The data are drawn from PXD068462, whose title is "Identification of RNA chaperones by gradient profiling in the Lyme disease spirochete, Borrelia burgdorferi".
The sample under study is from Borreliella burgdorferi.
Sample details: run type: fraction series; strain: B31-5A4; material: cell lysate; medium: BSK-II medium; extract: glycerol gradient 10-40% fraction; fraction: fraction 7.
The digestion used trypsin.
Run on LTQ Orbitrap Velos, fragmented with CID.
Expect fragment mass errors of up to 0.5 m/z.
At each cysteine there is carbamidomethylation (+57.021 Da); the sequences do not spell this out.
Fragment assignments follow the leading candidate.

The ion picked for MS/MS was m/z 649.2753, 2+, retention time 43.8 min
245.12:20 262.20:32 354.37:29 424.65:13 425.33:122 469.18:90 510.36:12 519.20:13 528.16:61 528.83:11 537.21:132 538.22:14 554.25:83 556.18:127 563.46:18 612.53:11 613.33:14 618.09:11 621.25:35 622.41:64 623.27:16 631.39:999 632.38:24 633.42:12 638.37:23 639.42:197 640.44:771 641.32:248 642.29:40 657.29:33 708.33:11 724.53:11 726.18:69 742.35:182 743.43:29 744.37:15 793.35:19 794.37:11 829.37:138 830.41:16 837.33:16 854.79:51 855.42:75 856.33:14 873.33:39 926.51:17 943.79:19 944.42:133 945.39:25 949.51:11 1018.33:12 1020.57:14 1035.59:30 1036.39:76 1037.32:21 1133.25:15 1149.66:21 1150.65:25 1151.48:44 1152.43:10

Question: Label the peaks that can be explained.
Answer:
- 262.20: y2
- 354.37: b3
- 425.33: y3
- 469.18: b4
- 537.21: y4-17 or y9(2+)
- 554.25: y4
- 556.18: b5
- 639.42: b6-18
- 640.44: p-18(2+)
- 641.32: y5
- 642.29: y5+i
- 657.29: b6
- 726.18: b7-18
- 742.35: y6
- 743.43: y6+i
- 829.37: y7
- 830.41: y7+i
- 855.42: b8-18
- 873.33: b8
- 944.42: y8
- 945.39: y8+i
- 1036.39: b9
- 1037.32: b9+i
- 1151.48: b10
- 1152.43: b10+i

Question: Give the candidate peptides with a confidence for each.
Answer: (pyro)-QIEDSTSEYDK
Estimated confidence: very high
Competing matches: none

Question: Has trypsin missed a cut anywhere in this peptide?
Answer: Missed cleavages: none.

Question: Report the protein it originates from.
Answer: Chaperonin GroEL (groEL, P0C923), residues 350 to 360.